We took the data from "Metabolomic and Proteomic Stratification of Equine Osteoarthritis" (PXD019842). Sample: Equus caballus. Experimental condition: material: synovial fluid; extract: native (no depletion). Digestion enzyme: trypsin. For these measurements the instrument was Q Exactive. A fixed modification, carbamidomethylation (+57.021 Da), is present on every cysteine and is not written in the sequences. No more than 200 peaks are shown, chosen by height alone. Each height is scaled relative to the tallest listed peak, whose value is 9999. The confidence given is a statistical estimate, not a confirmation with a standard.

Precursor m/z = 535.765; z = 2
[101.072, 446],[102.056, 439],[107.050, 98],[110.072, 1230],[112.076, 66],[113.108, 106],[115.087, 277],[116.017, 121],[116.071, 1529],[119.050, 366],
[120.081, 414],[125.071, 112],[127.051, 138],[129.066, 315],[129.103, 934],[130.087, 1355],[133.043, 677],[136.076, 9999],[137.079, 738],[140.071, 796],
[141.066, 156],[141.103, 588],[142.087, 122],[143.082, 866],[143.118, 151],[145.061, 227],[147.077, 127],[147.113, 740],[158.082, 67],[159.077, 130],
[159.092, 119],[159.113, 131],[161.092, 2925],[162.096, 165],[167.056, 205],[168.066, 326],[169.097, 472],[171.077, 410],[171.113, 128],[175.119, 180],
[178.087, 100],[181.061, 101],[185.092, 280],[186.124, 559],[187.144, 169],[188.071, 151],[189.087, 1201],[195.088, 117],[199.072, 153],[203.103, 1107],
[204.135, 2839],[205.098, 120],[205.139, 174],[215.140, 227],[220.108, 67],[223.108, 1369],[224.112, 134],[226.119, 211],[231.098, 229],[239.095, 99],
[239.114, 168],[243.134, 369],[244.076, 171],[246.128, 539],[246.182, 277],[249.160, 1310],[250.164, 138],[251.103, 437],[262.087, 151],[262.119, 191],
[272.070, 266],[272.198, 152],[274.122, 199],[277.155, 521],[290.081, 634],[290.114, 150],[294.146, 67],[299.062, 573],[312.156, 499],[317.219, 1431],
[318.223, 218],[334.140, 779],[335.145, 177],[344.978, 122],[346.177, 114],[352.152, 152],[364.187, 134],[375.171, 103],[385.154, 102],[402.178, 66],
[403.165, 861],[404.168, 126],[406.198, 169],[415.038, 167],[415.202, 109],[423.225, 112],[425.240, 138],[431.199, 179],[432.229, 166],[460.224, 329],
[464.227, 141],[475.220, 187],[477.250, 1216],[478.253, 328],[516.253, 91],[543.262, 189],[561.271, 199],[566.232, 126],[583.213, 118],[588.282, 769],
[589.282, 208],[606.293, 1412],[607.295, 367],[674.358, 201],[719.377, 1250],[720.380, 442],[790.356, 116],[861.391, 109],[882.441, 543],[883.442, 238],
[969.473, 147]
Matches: not identified